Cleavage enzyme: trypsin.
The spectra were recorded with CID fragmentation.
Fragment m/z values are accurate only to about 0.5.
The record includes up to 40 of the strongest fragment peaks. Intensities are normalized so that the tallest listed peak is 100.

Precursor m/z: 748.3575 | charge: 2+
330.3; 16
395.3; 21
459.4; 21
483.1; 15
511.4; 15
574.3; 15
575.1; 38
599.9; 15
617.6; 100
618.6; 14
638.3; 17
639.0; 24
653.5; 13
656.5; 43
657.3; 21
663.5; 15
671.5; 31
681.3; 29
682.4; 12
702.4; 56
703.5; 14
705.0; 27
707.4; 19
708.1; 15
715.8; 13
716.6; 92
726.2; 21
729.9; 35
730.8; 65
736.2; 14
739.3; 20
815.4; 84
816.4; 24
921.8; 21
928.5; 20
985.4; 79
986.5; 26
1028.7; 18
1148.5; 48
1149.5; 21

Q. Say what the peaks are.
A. {"330.3": "b3-H2O", "459.4": "y3", "511.4": "b4", "574.3": "y4", "575.1": "y9++", "656.5": "y10++", "663.5": "b6-H2O", "681.3": "b6", "682.4": "b6 iso1", "702.4": "y5", "703.5": "y5 iso1", "705.0": "y11++", "739.3": "parent-H2O++", "815.4": "y6", "816.4": "y6 iso1", "928.5": "y7", "985.4": "y8", "986.5": "y8 iso1", "1148.5": "y9", "1149.5": "y9 iso1"}

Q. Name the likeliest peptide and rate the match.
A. SPYYGILQDM[Oxidation]HR (prob. 0.98)

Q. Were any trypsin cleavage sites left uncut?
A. Count: 0.

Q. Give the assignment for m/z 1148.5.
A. What appears at m/z 1148.5 is y9, namely the last 9 residues (YGILQDMHR), charge 1+.

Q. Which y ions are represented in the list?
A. y3, y4, y5, y6, y7, y8, y9, y10 and y11.

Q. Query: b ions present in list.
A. b4 and b6.